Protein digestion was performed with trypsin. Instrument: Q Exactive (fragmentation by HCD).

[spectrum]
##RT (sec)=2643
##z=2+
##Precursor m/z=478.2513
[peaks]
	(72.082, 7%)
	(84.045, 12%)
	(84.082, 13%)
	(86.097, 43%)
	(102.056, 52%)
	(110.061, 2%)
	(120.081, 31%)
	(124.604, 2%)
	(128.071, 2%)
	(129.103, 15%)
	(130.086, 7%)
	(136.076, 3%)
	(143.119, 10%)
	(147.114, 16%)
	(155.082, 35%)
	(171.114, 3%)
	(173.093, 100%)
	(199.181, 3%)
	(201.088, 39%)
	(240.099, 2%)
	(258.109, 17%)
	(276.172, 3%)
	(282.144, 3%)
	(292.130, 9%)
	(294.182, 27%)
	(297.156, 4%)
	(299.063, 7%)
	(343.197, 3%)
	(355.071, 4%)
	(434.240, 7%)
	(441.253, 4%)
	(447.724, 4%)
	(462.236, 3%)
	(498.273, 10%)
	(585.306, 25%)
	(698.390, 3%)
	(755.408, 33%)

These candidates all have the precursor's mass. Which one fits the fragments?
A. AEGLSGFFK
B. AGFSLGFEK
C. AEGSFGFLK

Best fit: A
Number of matched b and y ions: 9 for A, 1 for B and 5 for C.

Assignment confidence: confident
Identified fragments: 84.05 -> E-18 immonium, 84.08 -> K-17 immonium, 86.10 -> L/I immonium, 102.06 -> E immonium, 120.08 -> F immonium, 129.10 -> y1-18, 130.09 -> y1-17, 143.12 -> GL-28 internal, 147.11 -> y1, 171.11 -> GL internal, 173.09 -> a2, 201.09 -> b2, 240.10 -> b3-18, 258.11 -> b3, 276.17 -> y2-18, 292.13 -> SGF internal, 294.18 -> y2, 441.25 -> y3, 498.27 -> y4, 585.31 -> y5, 698.39 -> y6, 755.41 -> y7